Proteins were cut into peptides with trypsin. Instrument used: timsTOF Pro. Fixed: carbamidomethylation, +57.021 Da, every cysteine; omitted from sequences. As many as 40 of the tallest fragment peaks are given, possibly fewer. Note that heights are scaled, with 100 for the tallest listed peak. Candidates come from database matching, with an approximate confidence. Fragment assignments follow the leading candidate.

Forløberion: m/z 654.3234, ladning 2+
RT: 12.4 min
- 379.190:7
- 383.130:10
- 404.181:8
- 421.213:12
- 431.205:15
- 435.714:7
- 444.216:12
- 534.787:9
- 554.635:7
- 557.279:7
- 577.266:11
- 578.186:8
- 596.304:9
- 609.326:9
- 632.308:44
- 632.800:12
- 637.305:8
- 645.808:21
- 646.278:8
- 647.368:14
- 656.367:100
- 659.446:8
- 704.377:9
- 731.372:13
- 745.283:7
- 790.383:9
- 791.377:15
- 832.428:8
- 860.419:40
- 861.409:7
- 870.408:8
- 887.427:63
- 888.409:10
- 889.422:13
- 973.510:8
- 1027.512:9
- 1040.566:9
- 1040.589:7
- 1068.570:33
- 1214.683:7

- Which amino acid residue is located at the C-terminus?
  Arginine, symbol R.

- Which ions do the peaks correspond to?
  b_3-NH3 (404.181); b_3 (421.213); y_3-NH3 (431.205); y_7-NH3^2 (435.714); y_7^2 (444.216); y_4 (577.266); b_5 (632.308); p-NH3^2 (645.808); b_6 (731.372); y_6 (790.383); b_7 (860.419); y_7-NH3 (870.408); y_7 (887.427); b_8 (973.510)

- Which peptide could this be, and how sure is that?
  TYRPNVELCR
Match probability: 99%